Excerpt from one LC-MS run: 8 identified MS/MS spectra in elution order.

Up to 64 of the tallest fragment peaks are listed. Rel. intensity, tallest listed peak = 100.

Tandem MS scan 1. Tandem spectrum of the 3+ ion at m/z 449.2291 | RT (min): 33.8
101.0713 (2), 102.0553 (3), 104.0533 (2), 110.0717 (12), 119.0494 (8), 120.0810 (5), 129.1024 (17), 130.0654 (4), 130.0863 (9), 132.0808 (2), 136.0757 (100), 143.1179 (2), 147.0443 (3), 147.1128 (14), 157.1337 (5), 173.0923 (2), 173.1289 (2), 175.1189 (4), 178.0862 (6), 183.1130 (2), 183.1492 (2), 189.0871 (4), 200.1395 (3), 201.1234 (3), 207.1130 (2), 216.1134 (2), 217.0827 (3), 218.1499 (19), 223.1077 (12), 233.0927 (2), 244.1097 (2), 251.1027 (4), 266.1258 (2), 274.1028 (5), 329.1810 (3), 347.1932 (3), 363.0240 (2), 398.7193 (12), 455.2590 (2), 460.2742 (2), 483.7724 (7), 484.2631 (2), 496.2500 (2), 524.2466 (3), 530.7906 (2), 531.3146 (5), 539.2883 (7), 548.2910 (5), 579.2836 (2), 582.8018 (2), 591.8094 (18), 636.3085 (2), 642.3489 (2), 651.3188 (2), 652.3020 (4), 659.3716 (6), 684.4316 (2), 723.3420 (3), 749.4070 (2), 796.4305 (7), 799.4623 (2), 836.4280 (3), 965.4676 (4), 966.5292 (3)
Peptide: YSEGLHQALEAK
Confidence: almost certain, 99%
Labelled peaks: 147.11 is y(1); 218.15 is y(2); 347.19 is y(3); 460.27 is y(4); 531.31 is y(5); 659.37 is y(6); 796.43 is y(7); 398.72 is y(7)^2; 455.26 is y(8)^2; 966.53 is y(9); 483.77 is y(9)^2; 548.29 is y(10)^2; 591.81 is y(11)^2; 251.10 is b(2); 129.10 is y(1)-18; 130.09 is y(1)-17; 200.14 is y(2)-18; 201.12 is y(2)-17; 329.18 is y(3)-18; 642.35 is y(6)-17; 539.29 is y(10)-18^2; 582.80 is y(11)-18^2; 233.09 is b(2)-18; 223.11 is a(2); 189.09 is internal SE-28; 217.08 is internal SE; 266.13 is internal HQ; 274.10 is internal SEG; 101.07 is imm. Q; 102.06 is imm. E; 110.07 is imm. H; 136.08 is imm. Y

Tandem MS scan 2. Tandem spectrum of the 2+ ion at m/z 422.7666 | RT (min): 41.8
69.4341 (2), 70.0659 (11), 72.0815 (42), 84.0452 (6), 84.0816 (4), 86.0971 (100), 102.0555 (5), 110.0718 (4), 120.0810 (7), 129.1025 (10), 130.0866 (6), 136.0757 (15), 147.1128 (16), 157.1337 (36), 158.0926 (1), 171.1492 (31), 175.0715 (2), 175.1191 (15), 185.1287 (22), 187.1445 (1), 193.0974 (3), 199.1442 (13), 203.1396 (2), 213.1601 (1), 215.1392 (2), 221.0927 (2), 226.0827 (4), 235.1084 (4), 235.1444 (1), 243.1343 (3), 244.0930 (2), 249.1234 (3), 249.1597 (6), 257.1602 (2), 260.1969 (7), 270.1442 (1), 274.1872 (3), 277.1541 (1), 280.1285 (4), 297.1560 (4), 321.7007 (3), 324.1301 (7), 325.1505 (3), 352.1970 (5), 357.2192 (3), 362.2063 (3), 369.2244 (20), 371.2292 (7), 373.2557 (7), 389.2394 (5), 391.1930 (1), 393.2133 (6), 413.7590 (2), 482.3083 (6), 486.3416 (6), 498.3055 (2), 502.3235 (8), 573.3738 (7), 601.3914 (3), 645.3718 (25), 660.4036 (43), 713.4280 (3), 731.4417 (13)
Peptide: LASSLVVR
Confidence: almost certain, 99%
Labelled peaks: 175.12 is y(1); 274.19 is y(2); 373.26 is y(3); 486.34 is y(4); 573.37 is y(5); 660.40 is y(6); 731.44 is y(7); 185.13 is b(2); 158.09 is y(1)-17; 257.16 is y(2)-17; 321.70 is y(6)-18^2; 713.43 is y(7)-18; 357.22 is y(7)-18^2; 157.13 is a(2); 413.76 is precursor-18^2; 171.15 is internal VV-28; 175.07 is internal SS; 199.14 is internal VV; 213.16 is internal LV; 72.08 is imm. V; 86.10 is imm. L/I

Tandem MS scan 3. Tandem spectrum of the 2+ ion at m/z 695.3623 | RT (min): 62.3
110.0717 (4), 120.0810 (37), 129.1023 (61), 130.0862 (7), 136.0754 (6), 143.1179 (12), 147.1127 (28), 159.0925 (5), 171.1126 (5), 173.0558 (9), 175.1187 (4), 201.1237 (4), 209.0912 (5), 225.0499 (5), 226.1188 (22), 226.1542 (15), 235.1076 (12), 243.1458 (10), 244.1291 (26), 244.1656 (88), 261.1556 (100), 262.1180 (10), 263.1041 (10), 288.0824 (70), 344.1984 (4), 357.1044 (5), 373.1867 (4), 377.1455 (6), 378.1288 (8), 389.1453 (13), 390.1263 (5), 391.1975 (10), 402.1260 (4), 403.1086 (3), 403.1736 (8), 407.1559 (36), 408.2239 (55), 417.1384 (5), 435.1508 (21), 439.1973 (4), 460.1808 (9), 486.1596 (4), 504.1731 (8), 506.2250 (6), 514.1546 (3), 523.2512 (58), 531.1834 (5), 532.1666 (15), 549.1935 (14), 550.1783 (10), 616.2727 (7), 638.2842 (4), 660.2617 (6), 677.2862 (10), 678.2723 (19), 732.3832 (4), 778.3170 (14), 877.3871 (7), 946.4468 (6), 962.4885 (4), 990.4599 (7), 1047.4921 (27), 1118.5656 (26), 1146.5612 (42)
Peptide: MRDPYDVLGVPK
Confidence: almost certain, 99%
Labelled peaks: 147.11 is y(1); 244.17 is y(2); 403.17 is b(3); 778.32 is b(6); 877.39 is b(7); 439.20 is b(7)^2; 1047.49 is b(9); 1146.56 is b(10); 129.10 is y(1)-18; 130.09 is y(1)-17; 226.15 is y(2)-18; 1118.57 is a(10); 136.08 is imm. Y

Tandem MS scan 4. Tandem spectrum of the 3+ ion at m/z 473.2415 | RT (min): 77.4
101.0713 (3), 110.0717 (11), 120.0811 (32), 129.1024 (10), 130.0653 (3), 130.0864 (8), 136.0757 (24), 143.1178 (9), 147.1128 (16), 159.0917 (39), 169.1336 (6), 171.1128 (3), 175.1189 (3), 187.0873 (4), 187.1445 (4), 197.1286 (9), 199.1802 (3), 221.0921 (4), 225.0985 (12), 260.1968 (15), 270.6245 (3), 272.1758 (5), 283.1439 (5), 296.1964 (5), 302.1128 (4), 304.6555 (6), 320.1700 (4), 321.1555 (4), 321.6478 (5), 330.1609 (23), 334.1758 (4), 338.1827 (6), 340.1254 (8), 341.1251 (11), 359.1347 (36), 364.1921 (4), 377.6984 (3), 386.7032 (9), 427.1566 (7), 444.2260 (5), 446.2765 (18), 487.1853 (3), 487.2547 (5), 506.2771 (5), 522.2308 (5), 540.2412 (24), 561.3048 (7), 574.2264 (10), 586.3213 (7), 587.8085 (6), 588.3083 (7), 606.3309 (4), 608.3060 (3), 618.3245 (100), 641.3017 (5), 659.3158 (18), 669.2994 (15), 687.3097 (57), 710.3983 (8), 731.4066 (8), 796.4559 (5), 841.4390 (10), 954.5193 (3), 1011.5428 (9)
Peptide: LSHSDFIGDWIK
Confidence: almost certain, 99%
Labelled peaks: 147.11 is y(1); 260.20 is y(2); 446.28 is y(3); 561.30 is y(4); 618.32 is y(5); 731.41 is y(6); 338.18 is b(3); 540.24 is b(5); 270.62 is b(5)^2; 687.31 is b(6); 129.10 is y(1)-18; 130.09 is y(1)-17; 320.17 is b(3)-18; 522.23 is b(5)-18; 669.30 is b(6)-18; 659.32 is a(6); 143.12 is internal IG-28; 171.11 is internal IG; 225.10 is internal SH; 302.11 is internal DW; 340.13 is internal HSD; 359.13 is internal GDW; 427.16 is internal SHSD; 110.07 is imm. H; 120.08 is imm. F; 159.09 is imm. W

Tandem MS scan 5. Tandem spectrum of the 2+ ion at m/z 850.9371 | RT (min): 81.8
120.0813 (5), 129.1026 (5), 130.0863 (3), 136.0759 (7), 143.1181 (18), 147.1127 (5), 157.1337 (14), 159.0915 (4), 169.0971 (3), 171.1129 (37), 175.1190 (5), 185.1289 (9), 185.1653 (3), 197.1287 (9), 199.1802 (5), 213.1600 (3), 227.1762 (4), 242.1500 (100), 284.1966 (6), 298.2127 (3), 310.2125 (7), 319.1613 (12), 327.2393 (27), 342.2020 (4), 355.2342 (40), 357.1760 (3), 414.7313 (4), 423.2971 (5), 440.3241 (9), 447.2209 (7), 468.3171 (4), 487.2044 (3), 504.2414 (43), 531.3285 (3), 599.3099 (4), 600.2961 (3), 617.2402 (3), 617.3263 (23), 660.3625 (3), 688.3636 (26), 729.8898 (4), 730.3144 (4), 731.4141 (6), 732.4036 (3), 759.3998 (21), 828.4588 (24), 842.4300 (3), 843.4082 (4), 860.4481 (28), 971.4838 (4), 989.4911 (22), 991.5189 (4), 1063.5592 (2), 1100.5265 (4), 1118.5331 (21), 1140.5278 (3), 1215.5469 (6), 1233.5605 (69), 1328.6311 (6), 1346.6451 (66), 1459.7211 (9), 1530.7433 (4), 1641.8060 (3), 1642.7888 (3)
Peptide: GLAILDEETAALGQGDK
Confidence: almost certain, 99%
Labelled peaks: 147.11 is y(1); 319.16 is y(3); 447.22 is y(4); 504.24 is y(5); 617.33 is y(6); 688.36 is y(7); 759.40 is y(8); 860.45 is y(9); 989.49 is y(10); 1118.53 is y(11); 1233.56 is y(12); 1346.65 is y(13); 1459.72 is y(14); 171.11 is b(2); 242.15 is b(3); 355.23 is b(4); 468.32 is b(5); 129.10 is y(1)-18; 130.09 is y(1)-17; 599.31 is y(6)-18; 600.30 is y(6)-17; 971.48 is y(10)-18; 1100.53 is y(11)-18; 1215.55 is y(12)-18; 1328.63 is y(13)-18; 143.12 is a(2); 327.24 is a(4); 440.32 is a(5); 842.43 is precursor-17^2; 157.13 is internal LA-28; 185.13 is internal LA; 199.18 is internal IL-28; 227.18 is internal IL; 298.21 is internal LAI; 342.20 is internal ILD; 487.20 is internal LDEE

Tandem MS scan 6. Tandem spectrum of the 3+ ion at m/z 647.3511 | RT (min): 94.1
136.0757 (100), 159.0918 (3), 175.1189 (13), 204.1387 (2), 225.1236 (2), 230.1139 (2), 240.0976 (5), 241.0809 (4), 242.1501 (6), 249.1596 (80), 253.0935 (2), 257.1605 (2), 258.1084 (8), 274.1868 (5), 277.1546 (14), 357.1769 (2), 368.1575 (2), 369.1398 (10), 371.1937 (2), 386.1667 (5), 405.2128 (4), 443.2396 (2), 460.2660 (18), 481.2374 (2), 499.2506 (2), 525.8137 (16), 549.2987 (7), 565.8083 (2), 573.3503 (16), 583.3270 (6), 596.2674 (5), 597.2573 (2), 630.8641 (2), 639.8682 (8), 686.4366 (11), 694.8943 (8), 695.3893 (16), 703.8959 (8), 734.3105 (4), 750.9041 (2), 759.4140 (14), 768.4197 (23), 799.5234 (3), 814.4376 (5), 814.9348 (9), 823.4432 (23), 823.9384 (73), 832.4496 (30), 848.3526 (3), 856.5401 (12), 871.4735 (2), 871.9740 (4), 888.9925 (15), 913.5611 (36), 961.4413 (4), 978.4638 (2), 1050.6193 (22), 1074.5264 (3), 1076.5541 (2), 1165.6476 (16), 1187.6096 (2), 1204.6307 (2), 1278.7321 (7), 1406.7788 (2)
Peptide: YLQEQLDHGGLLLWVR
Confidence: almost certain, 99%
Labelled peaks: 175.12 is y(1); 274.19 is y(2); 460.27 is y(3); 573.35 is y(4); 686.44 is y(5); 799.52 is y(6); 856.54 is y(7); 913.56 is y(8); 1050.62 is y(9); 525.81 is y(9)^2; 1165.65 is y(10); 583.33 is y(10)^2; 1278.73 is y(11); 639.87 is y(11)^2; 1406.78 is y(12); 703.90 is y(12)^2; 768.42 is y(13)^2; 832.45 is y(14)^2; 888.99 is y(15)^2; 277.15 is b(2); 405.21 is b(3); 257.16 is y(2)-17; 443.24 is y(3)-17; 630.86 is y(11)-18^2; 694.89 is y(12)-18^2; 695.39 is y(12)-17^2; 759.41 is y(13)-18^2; 823.44 is y(14)-18^2; 823.94 is y(14)-17^2; 249.16 is a(2); 230.11 is internal QE-28; 240.10 is internal QE-18; 242.15 is internal LQ; 253.09 is internal DH; 258.11 is internal QE; 357.18 is internal QLD; 368.16 is internal QEQ-18; 371.19 is internal LQE; 386.17 is internal QEQ; 499.25 is internal LQEQ; 136.08 is imm. Y; 159.09 is imm. W

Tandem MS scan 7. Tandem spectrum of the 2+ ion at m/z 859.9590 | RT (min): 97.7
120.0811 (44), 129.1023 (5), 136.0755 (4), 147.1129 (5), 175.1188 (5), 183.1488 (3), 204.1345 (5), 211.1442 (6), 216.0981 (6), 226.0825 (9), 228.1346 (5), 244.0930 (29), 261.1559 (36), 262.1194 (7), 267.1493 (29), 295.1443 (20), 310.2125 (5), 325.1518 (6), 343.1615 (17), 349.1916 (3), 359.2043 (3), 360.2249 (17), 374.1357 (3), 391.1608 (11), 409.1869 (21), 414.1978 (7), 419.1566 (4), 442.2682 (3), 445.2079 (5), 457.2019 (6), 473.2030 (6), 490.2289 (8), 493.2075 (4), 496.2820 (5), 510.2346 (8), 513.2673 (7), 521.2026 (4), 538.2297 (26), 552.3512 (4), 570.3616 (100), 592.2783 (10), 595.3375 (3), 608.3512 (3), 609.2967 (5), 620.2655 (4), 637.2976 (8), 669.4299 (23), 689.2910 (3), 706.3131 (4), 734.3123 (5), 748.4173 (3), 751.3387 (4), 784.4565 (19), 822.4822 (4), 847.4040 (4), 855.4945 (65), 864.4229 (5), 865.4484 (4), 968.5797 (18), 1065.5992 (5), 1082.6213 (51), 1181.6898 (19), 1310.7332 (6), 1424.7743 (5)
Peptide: FFNEVNIADVPLVGGK
Confidence: almost certain, 99%
Labelled peaks: 147.11 is y(1); 204.13 is y(2); 261.16 is y(3); 360.22 is y(4); 570.36 is y(6); 669.43 is y(7); 784.46 is y(8); 855.49 is y(9); 968.58 is y(10); 1082.62 is y(11); 1181.69 is y(12); 1310.73 is y(13); 1424.77 is y(14); 295.14 is b(2); 409.19 is b(3); 538.23 is b(4); 637.30 is b(5); 751.34 is b(6); 864.42 is b(7); 129.10 is y(1)-18; 1065.60 is y(11)-17; 521.20 is b(4)-17; 620.27 is b(5)-17; 734.31 is b(6)-17; 847.40 is b(7)-17; 267.15 is a(2); 510.23 is a(4); 183.15 is internal PL-28; 211.14 is internal PL; 216.10 is internal NE-28; 226.08 is internal NE-18; 228.13 is internal NI; 244.09 is internal NE; 262.12 is internal FN; 310.21 is internal VPL; 325.15 is internal NEV-18; 343.16 is internal NEV; 391.16 is internal FNE; 414.20 is internal NIAD; 457.20 is internal NEVN; 490.23 is internal FNEV; 120.08 is imm. F

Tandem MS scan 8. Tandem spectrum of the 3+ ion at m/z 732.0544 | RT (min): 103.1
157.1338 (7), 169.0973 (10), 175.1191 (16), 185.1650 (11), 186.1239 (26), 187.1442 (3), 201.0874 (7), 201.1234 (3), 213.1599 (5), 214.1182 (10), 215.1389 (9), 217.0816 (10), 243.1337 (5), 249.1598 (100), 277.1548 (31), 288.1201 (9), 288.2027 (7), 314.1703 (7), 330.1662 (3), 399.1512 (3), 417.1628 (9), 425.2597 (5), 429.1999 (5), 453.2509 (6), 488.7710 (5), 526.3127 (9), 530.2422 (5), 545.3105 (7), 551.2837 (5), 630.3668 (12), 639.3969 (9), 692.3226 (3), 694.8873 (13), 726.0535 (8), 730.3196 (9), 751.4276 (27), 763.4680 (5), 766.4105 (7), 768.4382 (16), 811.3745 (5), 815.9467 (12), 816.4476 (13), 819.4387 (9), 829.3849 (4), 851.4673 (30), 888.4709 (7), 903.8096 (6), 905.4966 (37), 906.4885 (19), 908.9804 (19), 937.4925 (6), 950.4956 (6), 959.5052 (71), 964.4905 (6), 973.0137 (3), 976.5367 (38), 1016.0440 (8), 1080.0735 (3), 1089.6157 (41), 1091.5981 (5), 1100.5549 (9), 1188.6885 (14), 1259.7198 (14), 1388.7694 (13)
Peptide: YLTDAELEAVLAHELTHIR
Confidence: almost certain, 99%
Labelled peaks: 175.12 is y(1); 288.20 is y(2); 425.26 is y(3); 526.31 is y(4); 639.40 is y(5); 768.44 is y(6); 905.50 is y(7); 453.25 is y(7)^2; 976.54 is y(8); 488.77 is y(8)^2; 1089.62 is y(9); 545.31 is y(9)^2; 1188.69 is y(10); 1259.72 is y(11); 630.37 is y(11)^2; 1388.77 is y(12); 694.89 is y(12)^2; 751.43 is y(13)^2; 815.95 is y(14)^2; 851.47 is y(15)^2; 908.98 is y(16)^2; 959.51 is y(17)^2; 1016.04 is y(18)^2; 277.15 is b(2); 888.47 is y(7)-17; 950.50 is y(17)-18^2; 249.16 is a(2); 726.05 is precursor-18^3; 185.17 is internal VL-28; 187.14 is internal LT-28; 201.09 is internal AE; 213.16 is internal VL; 215.14 is internal LT; 217.08 is internal TD; 243.13 is internal EL; 288.12 is internal TDA; 314.17 is internal AEL; 330.17 is internal LTD; 417.16 is internal TDAE; 429.20 is internal DAEL; 816.45 is y(14)^2 13C

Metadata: Sample origin: Methylocystis hydrogenophila. Experimental condition: strain: SC2; material: cells. The protease used was trypsin. The measurements were made on Q Exactive.